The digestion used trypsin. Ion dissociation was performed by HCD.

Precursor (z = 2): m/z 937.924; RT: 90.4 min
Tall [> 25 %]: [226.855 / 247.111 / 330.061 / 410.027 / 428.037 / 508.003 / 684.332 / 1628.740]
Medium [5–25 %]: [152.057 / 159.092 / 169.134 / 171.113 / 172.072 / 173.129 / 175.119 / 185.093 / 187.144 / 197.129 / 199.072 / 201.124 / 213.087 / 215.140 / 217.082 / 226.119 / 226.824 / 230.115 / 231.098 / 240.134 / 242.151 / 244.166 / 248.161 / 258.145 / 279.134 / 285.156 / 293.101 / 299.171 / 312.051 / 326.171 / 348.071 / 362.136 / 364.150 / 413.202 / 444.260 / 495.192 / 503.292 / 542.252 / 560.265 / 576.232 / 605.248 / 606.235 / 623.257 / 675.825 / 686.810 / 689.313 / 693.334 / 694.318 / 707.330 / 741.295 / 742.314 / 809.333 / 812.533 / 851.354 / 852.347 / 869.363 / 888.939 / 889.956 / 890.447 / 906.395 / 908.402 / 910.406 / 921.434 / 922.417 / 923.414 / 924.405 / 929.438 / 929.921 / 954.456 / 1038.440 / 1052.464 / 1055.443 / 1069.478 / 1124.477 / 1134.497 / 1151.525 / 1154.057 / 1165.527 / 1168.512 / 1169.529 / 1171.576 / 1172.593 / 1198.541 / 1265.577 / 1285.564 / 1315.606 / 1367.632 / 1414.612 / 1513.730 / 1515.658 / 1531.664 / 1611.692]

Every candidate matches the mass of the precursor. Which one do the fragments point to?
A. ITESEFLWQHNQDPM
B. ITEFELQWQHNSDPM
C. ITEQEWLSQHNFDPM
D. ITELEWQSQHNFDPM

The peptide is ITESEFLWQHNQDPM (A). Count the b and y ions that match: 14 for A, 6 for B, 7 for C and 7 for D.

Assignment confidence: secure, 99%
Ion assignments:
imm. W: 159.092
a2: 187.144
b2-H2O: 197.129
b2: 215.140
y2: 247.111
b3-H2O: 326.171
y3: 362.136
internal SEF: 364.150
b4-H2O: 413.202
b5-H2O: 542.252
b5: 560.265
b11-H2O++: 684.332
b6-H2O: 689.313
b11++: 693.334
b6: 707.330
y6: 741.295
y7-H2O: 851.354
y7-NH3: 852.347
y7: 869.363
y8: 1055.443
y9: 1168.512
y10: 1315.606
b11-H2O: 1367.632
b12: 1513.730
y12: 1531.664
b13-NH3: 1611.692
b13: 1628.740